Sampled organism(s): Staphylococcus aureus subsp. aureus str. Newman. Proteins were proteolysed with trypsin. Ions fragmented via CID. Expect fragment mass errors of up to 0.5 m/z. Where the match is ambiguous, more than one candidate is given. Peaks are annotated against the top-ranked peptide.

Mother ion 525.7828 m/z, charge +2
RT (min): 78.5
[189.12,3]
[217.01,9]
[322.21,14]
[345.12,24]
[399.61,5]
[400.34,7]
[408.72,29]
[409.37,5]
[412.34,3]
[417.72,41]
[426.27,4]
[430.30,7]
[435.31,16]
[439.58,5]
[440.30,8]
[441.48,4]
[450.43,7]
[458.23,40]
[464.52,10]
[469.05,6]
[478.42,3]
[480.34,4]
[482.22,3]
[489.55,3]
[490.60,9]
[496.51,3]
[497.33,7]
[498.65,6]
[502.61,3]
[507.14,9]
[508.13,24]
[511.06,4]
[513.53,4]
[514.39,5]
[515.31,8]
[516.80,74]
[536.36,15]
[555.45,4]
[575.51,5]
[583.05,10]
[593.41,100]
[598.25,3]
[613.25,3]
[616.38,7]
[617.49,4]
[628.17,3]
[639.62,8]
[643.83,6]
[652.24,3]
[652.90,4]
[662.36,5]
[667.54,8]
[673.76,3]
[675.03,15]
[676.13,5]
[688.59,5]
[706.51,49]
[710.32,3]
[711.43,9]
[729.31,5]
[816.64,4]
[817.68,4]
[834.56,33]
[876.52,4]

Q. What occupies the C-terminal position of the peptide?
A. Arginine, i.e. R.

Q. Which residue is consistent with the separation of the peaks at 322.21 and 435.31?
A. A difference of 113.10 is observed; it matches leucine or isoleucine (L/I), residue mass 113.08.

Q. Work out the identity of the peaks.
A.
ion	m/z
y2 +FR	322.21
y3 +L	435.31
y4 +T	536.36
y5 +G	593.41
y6 +L	706.51
y7 +Q	834.56
y7++	417.72
b2 +SE	217.01
b3 +Q	345.12
b4 +L	458.23
b5 +G	515.31
b6 +T	616.38
b8 +LF	876.52
b4-H2O	440.30
b5-H2O	497.33
b6-H2O	598.25
b7-H2O	711.43
a2	189.12
a4	430.30
p-H2O++	516.80

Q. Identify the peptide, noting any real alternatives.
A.
1. SEQLGTLFR (almost certain, 99%)

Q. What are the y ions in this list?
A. y2, y3, y4, y5, y6 and y7.

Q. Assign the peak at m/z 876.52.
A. The peak at m/z 876.52 is assigned to b8, which represents the first 8 residues (SEQLGTLF), charge 1+.

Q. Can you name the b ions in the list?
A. b2, b3, b4, b5, b6 and b8.

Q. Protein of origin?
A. Aerobactin biosynthesis IucA/IucC family protein (NWMN_2082, A0A0H3K9S8), residues 408 to 416.